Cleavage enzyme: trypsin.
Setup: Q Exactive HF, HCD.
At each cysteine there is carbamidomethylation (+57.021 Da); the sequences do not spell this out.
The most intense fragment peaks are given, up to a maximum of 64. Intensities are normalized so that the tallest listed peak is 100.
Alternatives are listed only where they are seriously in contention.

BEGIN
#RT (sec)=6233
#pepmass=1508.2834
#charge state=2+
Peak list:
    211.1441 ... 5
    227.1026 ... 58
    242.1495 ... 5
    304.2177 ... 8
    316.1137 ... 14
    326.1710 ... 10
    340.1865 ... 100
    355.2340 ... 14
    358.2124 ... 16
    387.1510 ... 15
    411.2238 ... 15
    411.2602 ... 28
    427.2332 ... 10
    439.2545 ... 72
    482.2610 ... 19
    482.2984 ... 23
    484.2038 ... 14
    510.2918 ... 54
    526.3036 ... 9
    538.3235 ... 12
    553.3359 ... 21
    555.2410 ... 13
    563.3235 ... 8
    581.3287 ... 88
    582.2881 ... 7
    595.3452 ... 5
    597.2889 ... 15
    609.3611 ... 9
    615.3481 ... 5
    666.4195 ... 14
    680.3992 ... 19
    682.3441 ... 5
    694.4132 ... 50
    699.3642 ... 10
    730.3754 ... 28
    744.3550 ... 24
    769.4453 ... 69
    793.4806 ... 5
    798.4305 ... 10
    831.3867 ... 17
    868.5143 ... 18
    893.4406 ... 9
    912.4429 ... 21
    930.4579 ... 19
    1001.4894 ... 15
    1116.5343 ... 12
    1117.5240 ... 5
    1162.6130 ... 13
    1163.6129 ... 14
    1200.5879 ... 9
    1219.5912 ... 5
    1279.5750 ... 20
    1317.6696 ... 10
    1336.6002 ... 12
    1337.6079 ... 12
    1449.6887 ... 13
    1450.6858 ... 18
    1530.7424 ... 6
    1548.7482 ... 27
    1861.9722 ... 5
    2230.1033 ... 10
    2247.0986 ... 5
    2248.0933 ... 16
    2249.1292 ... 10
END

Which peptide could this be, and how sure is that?
- DAEAPIFSVADYGLVGDLNTVVPELVAALG: 99%

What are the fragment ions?
ion	m/z
y3-18	242.1495
b3	316.1137
VPE internal	326.1710
PEL internal	340.1865
LVAA internal	355.2340
PIF internal	358.2124
b4	387.1510
EAPI internal	411.2238
VPEL internal	439.2545
b5	484.2038
PELVA internal	510.2918
PELVAA internal	581.3287
b6	597.2889
PIFSVA internal	615.3481
b7	744.3550
y8	769.4453
b8	831.3867
y9	868.5143
b9-18	912.4429
b9	930.4579
b10	1001.4894
b12	1279.5750
b13	1336.6002
b13 M+1	1337.6079
b14	1449.6887
b14 M+1	1450.6858
b15-18	1530.7424
b15	1548.7482
b22-17	2230.1033
b22	2247.0986